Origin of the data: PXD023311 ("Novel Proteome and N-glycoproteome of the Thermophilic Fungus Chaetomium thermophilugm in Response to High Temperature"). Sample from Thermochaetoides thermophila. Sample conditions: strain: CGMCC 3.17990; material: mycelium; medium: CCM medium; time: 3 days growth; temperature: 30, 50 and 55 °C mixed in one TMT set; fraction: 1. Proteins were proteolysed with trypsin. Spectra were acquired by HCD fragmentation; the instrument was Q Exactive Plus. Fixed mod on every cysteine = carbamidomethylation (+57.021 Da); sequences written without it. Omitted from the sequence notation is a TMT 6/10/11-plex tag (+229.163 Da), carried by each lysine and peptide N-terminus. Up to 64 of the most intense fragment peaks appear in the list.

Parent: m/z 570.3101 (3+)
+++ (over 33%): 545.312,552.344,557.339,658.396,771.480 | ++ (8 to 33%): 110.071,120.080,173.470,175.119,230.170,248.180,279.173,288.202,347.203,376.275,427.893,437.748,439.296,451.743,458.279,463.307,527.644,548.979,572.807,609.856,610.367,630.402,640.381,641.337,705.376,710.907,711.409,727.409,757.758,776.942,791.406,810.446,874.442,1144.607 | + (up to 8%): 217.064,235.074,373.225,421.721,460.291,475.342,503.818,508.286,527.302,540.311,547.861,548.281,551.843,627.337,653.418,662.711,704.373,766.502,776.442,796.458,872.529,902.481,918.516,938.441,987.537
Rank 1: VESILM[Oxidation]SM[Oxidation]PLTAR, 0.99
Modified residues: oxidation on M6 and oxidation on M8; Monoisotopic mass: 1707.9102 Da; Mass error: -1.0 ppm; Explained intensity: 50%; Bonds covered: 10 of 12; Protein match: coproporphyrinogen oxidase (CTHT_0005000, G0RY10); Location: 298-310; Order taken from the database: V1-E2, T11-A12
Peak identities:
  557.34 y5
  658.40 b4
  771.48 b5
  545.31 b3
  727.41 y7-CH4SO
  791.41 y7
  640.38 b4-H2O
  630.40 a4
  230.17 whole tag
  874.44 y8-CH4SO
  175.12 y1
  458.28 b2
  548.98 parent-CH4SO+++
  279.17 y5++
  347.20 y3
  217.06 internal M[Oxidation]S-H2O
  527.30 b3-H2O
  704.37 y6
  918.52 b6
  987.54 b7-H2O
  235.07 internal M[Oxidation]S
  938.44 y8
  540.31 y5-NH3
  460.29 y4